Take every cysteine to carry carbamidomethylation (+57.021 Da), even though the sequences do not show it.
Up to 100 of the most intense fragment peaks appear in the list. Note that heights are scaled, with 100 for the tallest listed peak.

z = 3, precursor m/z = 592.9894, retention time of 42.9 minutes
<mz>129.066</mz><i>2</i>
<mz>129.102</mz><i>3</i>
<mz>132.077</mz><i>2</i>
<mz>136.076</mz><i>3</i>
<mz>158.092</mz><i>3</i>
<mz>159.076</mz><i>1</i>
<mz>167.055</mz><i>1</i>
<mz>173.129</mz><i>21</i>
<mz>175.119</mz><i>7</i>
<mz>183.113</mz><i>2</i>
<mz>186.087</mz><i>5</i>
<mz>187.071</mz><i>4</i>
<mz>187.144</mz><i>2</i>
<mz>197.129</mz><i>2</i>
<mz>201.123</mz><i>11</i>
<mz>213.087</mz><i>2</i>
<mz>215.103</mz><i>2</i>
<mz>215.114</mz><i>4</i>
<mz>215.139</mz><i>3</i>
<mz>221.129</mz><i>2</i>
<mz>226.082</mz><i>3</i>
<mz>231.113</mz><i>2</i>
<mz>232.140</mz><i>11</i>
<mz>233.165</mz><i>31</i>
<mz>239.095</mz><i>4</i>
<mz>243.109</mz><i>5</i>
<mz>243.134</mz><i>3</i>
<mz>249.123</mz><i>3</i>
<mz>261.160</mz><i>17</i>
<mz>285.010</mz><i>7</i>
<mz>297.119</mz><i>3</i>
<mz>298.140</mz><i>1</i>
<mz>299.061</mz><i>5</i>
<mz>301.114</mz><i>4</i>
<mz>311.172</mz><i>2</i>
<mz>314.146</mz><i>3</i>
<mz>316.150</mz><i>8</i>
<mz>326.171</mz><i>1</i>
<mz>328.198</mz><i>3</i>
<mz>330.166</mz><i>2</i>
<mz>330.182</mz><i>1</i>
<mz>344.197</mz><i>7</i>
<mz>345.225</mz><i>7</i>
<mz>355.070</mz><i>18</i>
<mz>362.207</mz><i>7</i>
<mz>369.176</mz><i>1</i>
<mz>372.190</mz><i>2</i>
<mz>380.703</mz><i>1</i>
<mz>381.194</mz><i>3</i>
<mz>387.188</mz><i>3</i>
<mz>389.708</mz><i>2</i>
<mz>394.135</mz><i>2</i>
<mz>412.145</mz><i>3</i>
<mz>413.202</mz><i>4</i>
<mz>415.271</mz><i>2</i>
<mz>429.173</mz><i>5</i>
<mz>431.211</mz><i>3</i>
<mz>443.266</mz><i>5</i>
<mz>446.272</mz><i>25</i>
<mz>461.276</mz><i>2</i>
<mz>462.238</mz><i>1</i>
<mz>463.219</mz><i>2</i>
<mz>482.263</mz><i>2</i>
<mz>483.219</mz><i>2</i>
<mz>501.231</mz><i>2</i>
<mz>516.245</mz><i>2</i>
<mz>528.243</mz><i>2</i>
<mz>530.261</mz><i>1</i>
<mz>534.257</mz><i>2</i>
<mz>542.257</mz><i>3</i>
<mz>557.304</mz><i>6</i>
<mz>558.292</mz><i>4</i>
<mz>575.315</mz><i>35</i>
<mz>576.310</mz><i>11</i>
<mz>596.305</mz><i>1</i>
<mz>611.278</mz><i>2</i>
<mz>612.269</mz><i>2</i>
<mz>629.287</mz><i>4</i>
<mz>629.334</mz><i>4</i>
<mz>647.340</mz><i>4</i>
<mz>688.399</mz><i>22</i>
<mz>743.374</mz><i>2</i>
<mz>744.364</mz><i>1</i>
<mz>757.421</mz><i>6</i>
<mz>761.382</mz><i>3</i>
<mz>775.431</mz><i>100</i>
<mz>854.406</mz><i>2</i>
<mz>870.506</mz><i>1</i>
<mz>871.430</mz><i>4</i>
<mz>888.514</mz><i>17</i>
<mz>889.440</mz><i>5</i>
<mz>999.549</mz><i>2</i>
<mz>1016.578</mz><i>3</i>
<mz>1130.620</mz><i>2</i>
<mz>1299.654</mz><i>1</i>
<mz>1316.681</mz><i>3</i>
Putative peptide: unknown
Neutral mass: 1775.946 Da

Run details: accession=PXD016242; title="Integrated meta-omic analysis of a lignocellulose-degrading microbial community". Experimental condition: organism: SEM1b microbial consortium (Ruminiclostridium thermocellum, Coprothermobacter proteolyticus, Methanothermobacter thermautotrophicus and others); material: cells from culture; medium: spruce cellulose medium; time: 13 h. Protein digestion was performed with trypsin. Mass spectrometer Q Exactive, fragmentation HCD.